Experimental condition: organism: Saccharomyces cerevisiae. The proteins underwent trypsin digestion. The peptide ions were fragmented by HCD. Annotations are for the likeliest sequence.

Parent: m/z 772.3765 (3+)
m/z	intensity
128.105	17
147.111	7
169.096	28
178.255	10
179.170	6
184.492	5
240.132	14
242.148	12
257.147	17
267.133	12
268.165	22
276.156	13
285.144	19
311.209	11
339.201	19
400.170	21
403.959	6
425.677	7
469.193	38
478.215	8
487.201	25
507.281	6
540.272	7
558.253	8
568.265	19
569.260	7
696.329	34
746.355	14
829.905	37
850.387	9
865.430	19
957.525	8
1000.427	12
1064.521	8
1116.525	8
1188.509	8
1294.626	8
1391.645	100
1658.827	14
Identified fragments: 1391.645 y12, 469.193 b4-18, 829.905 y15^2+, 696.329 y12^2+, 169.096 AP internal, 487.201 b4, 268.165 VAP internal, 400.170 b3, 285.144 b2, 339.201 VAPA internal, 865.430 y16^2+, 568.265 b5-18, 257.147 a2, 128.105 a1, 240.132 APA internal, 1658.827 y15, 276.156 y2, 267.133 b2-18, 850.387 y7, 1294.626 y11, 1064.521 y9, 478.215 y4, 147.111 y1
Peptide call: (ac)-LEDSVAPAVPTETIKEDSDEK, probability 90%
Chemical formula: C98H159N23O41
Intensity explained: 79%
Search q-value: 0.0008
Precursor neutral mass: 2314.108 Da